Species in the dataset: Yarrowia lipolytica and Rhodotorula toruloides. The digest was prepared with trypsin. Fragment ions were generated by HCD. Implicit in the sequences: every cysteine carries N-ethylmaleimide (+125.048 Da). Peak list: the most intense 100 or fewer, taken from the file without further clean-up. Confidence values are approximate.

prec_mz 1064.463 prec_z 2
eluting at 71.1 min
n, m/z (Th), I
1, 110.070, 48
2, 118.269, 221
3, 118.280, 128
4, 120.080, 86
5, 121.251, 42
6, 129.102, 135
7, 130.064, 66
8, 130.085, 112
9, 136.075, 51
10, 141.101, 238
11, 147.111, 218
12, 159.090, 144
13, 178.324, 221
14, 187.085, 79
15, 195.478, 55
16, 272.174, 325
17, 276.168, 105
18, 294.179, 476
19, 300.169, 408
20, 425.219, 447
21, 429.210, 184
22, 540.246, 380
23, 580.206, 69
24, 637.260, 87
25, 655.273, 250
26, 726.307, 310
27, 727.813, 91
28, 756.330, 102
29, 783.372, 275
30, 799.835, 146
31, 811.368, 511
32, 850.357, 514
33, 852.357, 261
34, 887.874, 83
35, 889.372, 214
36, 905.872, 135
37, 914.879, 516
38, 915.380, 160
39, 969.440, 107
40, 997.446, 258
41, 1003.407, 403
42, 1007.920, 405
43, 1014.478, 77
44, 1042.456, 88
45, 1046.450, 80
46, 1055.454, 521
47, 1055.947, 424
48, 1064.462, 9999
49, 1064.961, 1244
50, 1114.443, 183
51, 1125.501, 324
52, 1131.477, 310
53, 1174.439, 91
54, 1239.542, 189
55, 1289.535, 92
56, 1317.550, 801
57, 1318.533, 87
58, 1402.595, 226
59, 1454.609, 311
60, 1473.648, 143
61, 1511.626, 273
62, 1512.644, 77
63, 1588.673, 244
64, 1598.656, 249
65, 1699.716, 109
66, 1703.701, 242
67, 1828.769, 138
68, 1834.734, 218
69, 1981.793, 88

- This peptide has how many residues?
  Residues: 17.

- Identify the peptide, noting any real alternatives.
  LWETSGHWQNYADDMFK
Reliability: 99%
Competing matches: none close

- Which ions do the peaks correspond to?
  110.070,Imm-H
120.080,Imm-F
129.102,y1-H2O
130.085,y1-NH3
136.075,Imm-Y
147.111,y1
159.090,Imm-W
272.174,a2
276.168,y2-H2O
294.179,y2
300.169,b2
425.219,y3
429.210,b3
540.246,y4
637.260,y5-H2O
655.273,y5
726.307,y6
727.813,y11 2+
783.372,a7
799.835,y13 2+
811.368,b7
850.357,y14 2+
852.357,b14 2+
889.372,y7
905.872,y15-H2O 2+
914.879,y15 2+
915.380,y15 2+ isotope
997.446,b8
1003.407,y8
1007.920,y16 2+
1055.454,precursor-H2O 2+
1055.947,precursor-H2O 2+ isotope
1064.462,precursor 2+
1064.961,precursor 2+ isotope
1114.443,y9-NH3
1125.501,b9
1131.477,y9
1239.542,b10
1317.550,y10
1402.595,b11
1454.609,y11
1473.648,b12
1511.626,y12
1588.673,b13
1598.656,y13
1699.716,y14
1703.701,b14
1828.769,y15
1834.734,b15
1981.793,b16

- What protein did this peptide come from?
  Threonine--tRNA ligase, cytoplasmic (AAT19DRAFT_15848, A0A2T0A512, Rhodotorula toruloides), residues 430 to 446 (other genes whose proteins hold it: 2).

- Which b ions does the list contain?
  b2, b3, b7, b8, b9, b10, b11, b12, b13, b14, b15 and b16.